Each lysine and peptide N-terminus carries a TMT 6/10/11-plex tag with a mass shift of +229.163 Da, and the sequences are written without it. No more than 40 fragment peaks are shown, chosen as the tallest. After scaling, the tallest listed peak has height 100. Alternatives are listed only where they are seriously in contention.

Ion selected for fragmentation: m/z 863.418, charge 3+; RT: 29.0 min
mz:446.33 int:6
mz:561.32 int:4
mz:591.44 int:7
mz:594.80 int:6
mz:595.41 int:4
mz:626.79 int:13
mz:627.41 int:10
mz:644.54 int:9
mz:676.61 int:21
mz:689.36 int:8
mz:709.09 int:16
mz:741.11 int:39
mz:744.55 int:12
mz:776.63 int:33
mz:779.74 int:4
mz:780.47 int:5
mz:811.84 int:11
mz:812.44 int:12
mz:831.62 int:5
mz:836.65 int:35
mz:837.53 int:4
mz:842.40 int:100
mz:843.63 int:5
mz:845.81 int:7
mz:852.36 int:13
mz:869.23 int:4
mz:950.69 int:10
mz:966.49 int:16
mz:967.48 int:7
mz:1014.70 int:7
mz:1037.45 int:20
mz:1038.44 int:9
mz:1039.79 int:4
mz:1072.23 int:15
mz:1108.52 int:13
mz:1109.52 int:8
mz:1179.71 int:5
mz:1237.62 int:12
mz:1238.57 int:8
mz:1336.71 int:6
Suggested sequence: REM[Oxidation]EENFAVEAANYQDTIGR
Certainty: high
Bonds covered: 10 of 19; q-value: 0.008; Protein match: Vimentin (VIM, P08670); Residues: 345-364; Organism: Homo sapiens; Observed mass: 2587.232 Da; Cleavage: one end was not made by the enzyme; Residues whose order the peaks leave open: R1-F7, T17-R20
What each peak is:
446.33 y4+
561.32 y5+ +D
689.36 y6+ +Q
852.36 y7+ +Y
966.49 y8+ +N
1037.45 y9+ +A
1108.52 y10+ +A
1237.62 y11+ +E
1336.71 y12+ +V
591.44 b7++
626.79 b8++ +A
676.61 b9++ +V
741.11 b10++ +E
776.63 b11++ +A
811.84 b12++ +A
950.69 b14++ +NY
1014.70 b15++ +Q
1072.23 b16++ +D
967.48 y8+ M+1
1038.44 y9+ M+1
1109.52 y10+ M+1
1238.57 y11+ M+1

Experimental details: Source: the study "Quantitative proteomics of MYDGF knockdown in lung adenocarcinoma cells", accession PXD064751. The specimen is from Homo sapiens. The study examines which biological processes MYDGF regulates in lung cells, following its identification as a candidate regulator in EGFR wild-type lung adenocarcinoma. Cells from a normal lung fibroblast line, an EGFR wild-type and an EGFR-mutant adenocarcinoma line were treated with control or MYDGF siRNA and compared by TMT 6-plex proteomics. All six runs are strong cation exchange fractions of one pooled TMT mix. The proteins underwent trypsin digestion. Fragmentation was carried out by CID, with Orbitrap Fusion Lumos as the instrument. Fragments were measured at unit resolution, so match them within 0.5 m/z.